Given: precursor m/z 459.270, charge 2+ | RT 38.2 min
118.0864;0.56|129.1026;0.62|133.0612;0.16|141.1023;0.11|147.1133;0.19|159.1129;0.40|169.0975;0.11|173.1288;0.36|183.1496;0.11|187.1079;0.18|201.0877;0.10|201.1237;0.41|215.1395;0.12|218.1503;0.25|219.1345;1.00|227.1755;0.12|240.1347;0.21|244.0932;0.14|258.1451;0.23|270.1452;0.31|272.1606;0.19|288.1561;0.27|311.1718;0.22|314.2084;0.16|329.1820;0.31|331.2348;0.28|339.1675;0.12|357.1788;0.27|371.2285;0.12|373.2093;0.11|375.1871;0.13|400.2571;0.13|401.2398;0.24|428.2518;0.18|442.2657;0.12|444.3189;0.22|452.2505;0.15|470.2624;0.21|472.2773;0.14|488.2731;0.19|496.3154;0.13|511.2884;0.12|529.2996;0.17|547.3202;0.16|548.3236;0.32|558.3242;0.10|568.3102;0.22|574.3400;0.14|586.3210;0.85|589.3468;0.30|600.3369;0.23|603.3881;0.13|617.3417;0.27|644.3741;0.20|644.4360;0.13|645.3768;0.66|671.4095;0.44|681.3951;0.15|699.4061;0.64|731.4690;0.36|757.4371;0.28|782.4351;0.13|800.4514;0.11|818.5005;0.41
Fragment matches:
  118.09 y1
  219.13 y2
  258.15 b2
  329.18 b3
  428.25 b4
  529.30 b5
  586.32 b6
  699.41 b7
  800.45 b8
  201.12 y2-H2O
  314.21 y3-H2O
  371.23 y4-H2O
  472.28 y5-H2O
  240.13 b2-H2O
  311.17 b3-H2O
  511.29 b5-H2O
  568.31 b6-H2O
  681.40 b7-H2O
  782.44 b8-H2O
  400.26 a4
  558.32 a6
  671.41 a7
  272.16 internal AVT
  373.21 internal TGIT
Likeliest peptide: KEAVTGITV, probability 99%
Modifications: none
Molecular formula: C40H72N10O14
Calculated mass: 916.5229 Da
Cleavages seen: 7 of 8
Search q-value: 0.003
Protein match: Protein FAN (NSMAF, Q92636)
Location: 630-638
Neutral mass: 916.525 Da

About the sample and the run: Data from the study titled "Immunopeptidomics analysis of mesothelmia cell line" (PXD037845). Origin (species): Homo sapiens. Which protease was used? None; the peptides were measured undigested. MS used: Orbitrap Fusion.